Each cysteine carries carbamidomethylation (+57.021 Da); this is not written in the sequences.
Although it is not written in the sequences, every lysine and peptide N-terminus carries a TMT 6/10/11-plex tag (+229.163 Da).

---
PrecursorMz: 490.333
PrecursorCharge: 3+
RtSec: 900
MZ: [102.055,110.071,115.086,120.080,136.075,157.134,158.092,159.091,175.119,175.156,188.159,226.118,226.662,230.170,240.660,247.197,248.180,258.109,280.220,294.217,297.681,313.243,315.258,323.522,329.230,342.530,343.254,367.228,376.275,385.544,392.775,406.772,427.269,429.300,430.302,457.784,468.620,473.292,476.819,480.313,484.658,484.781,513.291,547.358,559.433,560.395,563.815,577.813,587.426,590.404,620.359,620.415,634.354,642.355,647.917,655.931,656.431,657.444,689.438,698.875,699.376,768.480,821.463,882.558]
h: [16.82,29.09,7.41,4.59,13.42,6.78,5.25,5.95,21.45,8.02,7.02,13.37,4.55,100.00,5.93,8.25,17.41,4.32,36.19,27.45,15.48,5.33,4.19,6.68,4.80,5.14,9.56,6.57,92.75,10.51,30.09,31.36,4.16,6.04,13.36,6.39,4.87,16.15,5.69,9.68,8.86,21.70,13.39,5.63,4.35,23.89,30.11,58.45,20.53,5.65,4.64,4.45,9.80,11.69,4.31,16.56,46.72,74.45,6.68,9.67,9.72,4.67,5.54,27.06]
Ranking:
1. KPQPALK (95%)
PTMs: only the fixed ones
Formula: C60[13C]12H124N13[15N]3O15
Calculated monoisotopic mass: 1467.9746 Da
Bonds covered: 4 of 6
Protein: NOP2 nucleolar protein (NOP2, A0A8V0ZNS4)
Residues the ladder does not order: P2-Q3, A5-L6
Labelled peaks: 230.170 (tag ion), 294.217 (b1 2+), 329.230 (y4 2+), 376.275 (y1), 406.772 (b3 2+), 484.658 (precursor-NH3 3+), 547.358 (b6 2+), 559.433 (a1), 560.395 (y3), 587.426 (b1), 657.444 (y4), 768.480 (y5-NH3), 882.558 (y6)

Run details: The material is from Gallus gallus. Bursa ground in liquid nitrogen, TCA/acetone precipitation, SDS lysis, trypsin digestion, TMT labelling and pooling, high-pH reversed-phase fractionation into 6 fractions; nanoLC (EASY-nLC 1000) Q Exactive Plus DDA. Digested with trypsin. The fragmentation method was HCD, and the measurements were made on Q Exactive Plus.